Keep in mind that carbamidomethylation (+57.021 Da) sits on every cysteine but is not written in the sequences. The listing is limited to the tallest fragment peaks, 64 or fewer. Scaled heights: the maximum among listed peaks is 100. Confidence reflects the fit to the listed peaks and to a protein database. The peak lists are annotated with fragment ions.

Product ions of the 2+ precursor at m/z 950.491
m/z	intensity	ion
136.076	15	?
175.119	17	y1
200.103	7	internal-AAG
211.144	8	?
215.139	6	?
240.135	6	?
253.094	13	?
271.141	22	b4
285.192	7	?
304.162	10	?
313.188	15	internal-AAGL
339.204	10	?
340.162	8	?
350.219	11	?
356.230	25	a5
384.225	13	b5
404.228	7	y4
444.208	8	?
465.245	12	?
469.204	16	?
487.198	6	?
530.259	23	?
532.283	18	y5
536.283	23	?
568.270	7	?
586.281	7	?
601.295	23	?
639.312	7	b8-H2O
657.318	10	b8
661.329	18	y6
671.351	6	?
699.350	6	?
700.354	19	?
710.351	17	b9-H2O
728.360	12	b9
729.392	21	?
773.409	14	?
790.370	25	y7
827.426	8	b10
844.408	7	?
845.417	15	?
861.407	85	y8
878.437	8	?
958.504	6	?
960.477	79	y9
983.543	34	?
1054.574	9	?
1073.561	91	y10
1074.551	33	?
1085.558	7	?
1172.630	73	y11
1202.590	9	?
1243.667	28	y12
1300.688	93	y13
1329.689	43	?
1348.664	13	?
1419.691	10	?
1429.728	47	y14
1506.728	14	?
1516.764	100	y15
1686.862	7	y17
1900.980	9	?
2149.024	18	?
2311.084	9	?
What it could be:
1. AAAGLSEGAVLVAEEQSAAR (99%)
Calculated mass: 1898.9698 Da; Intensity explained: 61%; Bonds covered: 15 of 19; Source protein: biotin--[biotin carboxyl-carrier protein] ligase (birA3, A0ABY3Z4K1); Precursor neutral mass: 1898.967 Da

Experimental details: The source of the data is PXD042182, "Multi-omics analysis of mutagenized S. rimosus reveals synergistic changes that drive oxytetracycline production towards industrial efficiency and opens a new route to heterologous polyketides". The sample analysed here came from Streptomyces rimosus subsp. rimosus. Recorded for this sample: material: cells. Digestion protease: trypsin. Mass spectrometer: Q Exactive HF. The peak lists were processed by MaxQuant, which moves fragments of known charge to their 1+ m/z.